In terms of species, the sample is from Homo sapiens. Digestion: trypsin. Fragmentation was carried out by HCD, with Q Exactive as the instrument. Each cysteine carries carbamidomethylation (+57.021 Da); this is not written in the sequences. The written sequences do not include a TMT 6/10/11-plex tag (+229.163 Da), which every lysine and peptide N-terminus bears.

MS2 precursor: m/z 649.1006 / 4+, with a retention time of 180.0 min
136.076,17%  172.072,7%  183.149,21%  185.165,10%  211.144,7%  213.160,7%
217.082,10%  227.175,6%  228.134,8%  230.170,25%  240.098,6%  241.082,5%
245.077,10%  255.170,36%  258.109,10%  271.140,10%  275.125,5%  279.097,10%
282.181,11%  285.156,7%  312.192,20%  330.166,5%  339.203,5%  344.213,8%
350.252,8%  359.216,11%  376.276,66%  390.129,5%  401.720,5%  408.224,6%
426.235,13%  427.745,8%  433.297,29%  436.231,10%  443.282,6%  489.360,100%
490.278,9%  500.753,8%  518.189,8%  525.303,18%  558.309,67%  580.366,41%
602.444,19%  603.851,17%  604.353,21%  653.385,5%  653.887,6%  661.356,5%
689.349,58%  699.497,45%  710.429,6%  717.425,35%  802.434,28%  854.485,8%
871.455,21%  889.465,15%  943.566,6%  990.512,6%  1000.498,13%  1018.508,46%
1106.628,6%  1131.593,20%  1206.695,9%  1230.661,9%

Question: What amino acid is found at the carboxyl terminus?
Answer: K, lysine.

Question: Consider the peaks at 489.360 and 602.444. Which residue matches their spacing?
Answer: Taking the difference yields 113.084, in agreement with leucine or isoleucine (L/I), residue mass 113.084.

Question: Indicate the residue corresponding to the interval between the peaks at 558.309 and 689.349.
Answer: Spacing 131.040 -> methionine (M), residue mass 131.040.

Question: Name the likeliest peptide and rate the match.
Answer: NVDMLSELVQEYDEPILK - 99%

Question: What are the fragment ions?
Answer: y1 376.276 | y2 489.360 | y3 602.444 | y4 699.497 | y4 2+ 350.252 | y6 943.566 | y7 1106.628 | b1 344.213 | b2 443.282 | b3 558.309 | b4 689.349 | b5 802.434 | b6 889.465 | b7 1018.508 | b8 1131.593 | b9 1230.661 | b6-H2O 871.455 | b7-H2O 1000.498 | a4 661.356 | a7 990.512 | internal PI-CO 183.149 | internal LV-CO 185.165 | internal PI 211.144 | internal LV 213.160 | internal SE 217.082 | internal IL 227.175 | internal VQ 228.134 | internal QE-H2O 240.098 | internal DE 245.077 | internal QE 258.109 | internal YD 279.097 | internal LSE 330.166 | Y immonium 136.076 | tag ion 230.170

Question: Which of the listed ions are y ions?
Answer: y1, y2, y3, y4, y6 and y7.